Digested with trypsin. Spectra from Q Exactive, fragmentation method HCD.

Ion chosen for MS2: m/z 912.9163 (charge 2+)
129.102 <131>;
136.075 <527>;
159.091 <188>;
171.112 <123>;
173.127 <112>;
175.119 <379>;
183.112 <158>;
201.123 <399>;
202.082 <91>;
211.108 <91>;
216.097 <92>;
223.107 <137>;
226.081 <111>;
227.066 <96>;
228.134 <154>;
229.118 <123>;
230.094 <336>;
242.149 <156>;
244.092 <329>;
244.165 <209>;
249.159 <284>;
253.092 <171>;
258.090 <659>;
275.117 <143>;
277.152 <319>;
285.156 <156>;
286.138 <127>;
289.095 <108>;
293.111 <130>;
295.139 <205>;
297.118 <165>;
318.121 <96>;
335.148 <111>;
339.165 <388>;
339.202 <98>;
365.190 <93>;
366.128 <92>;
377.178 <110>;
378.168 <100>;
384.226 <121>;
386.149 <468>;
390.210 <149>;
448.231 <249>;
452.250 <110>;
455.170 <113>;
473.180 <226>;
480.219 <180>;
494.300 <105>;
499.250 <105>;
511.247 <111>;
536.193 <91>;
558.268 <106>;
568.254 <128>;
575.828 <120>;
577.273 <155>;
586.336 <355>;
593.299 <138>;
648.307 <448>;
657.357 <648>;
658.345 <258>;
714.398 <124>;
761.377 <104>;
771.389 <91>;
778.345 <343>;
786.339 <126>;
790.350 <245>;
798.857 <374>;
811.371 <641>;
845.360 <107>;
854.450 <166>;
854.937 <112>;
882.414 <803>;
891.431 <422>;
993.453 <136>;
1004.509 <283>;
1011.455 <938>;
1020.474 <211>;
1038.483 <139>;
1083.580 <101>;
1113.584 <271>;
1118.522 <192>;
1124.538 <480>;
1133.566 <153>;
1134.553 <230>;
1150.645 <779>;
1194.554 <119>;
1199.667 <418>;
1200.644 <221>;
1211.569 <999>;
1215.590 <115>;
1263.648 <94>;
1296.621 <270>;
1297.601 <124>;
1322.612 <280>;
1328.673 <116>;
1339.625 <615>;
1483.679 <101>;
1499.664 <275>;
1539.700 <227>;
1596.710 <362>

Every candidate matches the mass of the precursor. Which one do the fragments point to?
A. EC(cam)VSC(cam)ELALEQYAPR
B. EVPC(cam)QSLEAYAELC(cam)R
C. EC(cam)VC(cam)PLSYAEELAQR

Option B. Count the b and y ions that match: 1 for A, 15 for B and 1 for C.

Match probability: 99%
Peak annotations: 1211.569 [y10]; 1011.455 [y8]; 882.414 [y7]; 811.371 [y6]; 1339.625 [y11]; 136.075 [immonium Y]; 1124.538 [y9]; 386.149 [internal-PC(cam)Q]; 648.307 [y5]; 201.123 [a2]; 175.119 [y1]; 798.857 [y13^2+]; 1596.710 [y13]; 1322.612 [y11-NH3]; 1499.664 [y12]; 448.231 [y3]; 790.350 [y13-NH3^2+]; 473.180 [internal-PC(cam)QS]; 577.273 [y4]; 993.453 [y8-H2O]; 229.118 [b2]; 1194.554 [y10-NH3]; 335.148 [y2]; 318.121 [y2-NH3]; 211.108 [b2-H2O]